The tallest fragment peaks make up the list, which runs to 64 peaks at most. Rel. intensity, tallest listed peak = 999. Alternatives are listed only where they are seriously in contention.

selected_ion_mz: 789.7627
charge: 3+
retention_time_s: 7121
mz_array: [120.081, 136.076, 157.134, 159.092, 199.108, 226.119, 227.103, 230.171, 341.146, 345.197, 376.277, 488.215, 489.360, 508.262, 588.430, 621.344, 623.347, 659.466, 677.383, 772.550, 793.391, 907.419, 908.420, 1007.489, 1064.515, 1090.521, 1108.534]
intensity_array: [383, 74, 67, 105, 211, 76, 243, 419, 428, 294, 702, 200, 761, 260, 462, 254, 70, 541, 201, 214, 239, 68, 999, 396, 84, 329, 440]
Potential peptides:
* (+229.16)-DYIGDDVTPENFLAVLK(+229.16) 99%
PTMs: a TMT 6/10/11-plex tag on the N-terminus and a TMT 6/10/11-plex tag on K17
Matched intensity: 92%
Protein match: Legumain (lgmn, Q6NYJ7)
Measured neutral mass: 2366.266 Da
Ion assignments:
120.081,Imm-F
136.076,Imm-Y
199.108,internal TP
227.103,internal PE
230.171,whole tag
341.146,internal PEN
345.197,b1
376.277,y1
488.215,internal PENF
489.360,y2
508.262,b2
588.430,y3
621.344,b3
659.466,y4
772.550,y5
793.391,b5
908.420,b6
1007.489,b7
1090.521,b8-H2O
1108.534,b8

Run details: Species of origin: Danio rerio. The sample: material: liver; time: 21 days exposure. Proteins were digested with trypsin. Spectrometer: Q Exactive.